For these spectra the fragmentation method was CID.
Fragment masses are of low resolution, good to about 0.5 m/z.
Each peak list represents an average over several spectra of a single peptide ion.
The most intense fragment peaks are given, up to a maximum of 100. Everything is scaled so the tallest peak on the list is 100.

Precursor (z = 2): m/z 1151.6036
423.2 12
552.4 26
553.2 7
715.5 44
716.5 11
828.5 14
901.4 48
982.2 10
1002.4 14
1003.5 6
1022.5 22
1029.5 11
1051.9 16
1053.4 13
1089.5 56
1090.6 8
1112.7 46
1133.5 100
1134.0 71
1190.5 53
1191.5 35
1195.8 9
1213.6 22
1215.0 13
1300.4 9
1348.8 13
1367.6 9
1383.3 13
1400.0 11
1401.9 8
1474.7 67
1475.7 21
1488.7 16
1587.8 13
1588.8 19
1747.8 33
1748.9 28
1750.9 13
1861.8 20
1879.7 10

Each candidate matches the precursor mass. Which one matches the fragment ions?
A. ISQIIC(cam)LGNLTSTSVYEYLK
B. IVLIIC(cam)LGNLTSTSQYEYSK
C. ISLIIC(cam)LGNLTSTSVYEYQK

A, i.e. ISQIIC(cam)LGNLTSTSVYEYLK. How many b and y ions match? 19 for A, 2 for B and 2 for C.

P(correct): 99%
Assigned peaks: y3 = 423.2; y4 = 552.4; y5 or b6 = 715.5; b7 = 828.5; y7 = 901.4; y8 = 1002.4; y8 iso1 = 1003.5; y18^2+ = 1051.9; y9 = 1089.5; y9 iso1 = 1090.6; b10 = 1112.7; y10 = 1190.5; y10 iso1 = 1191.5; b11 = 1213.6; b13 = 1401.9; y13 = 1474.7; y13 iso1 = 1475.7; b14 = 1488.7; y14 or b15 = 1587.8; y15 = 1747.8; y15 iso1 = 1748.9; b16 = 1750.9; b17-H2O = 1861.8